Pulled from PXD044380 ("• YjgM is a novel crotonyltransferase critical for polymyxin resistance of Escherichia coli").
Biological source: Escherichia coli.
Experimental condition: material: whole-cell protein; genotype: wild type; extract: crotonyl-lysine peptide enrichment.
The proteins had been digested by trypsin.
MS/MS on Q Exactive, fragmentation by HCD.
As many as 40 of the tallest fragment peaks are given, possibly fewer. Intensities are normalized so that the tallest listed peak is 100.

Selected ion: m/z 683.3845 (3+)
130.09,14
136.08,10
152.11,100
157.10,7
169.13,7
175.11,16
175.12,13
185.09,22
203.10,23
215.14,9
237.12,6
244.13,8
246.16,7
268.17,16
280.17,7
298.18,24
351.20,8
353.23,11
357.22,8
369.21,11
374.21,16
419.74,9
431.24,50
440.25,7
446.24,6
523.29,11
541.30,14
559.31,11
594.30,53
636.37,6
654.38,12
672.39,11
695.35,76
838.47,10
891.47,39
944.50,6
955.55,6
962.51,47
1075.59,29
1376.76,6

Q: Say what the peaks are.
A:
175.12 y1
246.16 y2
374.21 y4
431.24 y5
594.30 y6
695.35 y7
891.47 y8
446.24 y8 2+
962.51 y9
1075.59 y10
1376.76 y13
203.10 b2
559.31 b6
672.39 b7
944.50 y9-H2O
185.09 b2-H2O
298.18 b3-H2O
541.30 b6-H2O
654.38 b7-H2O
955.55 b10-H2O
175.11 a2
215.14 internal TL
244.13 internal TAA
268.17 internal AK[Crotonyl]
351.20 internal AK[Crotonyl]T-H2O
369.21 internal AK[Crotonyl]T
136.08 imm. Y

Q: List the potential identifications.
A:
1. TTLTAAITTVLAK[Crotonyl]TYGGAAR - 99%

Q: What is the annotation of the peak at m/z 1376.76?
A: The identity of the m/z 1376.76 peak is y13: the last 13 residues (TTVLAKTYGGAAR), charge 1+.

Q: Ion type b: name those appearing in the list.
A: b2, b6 and b7.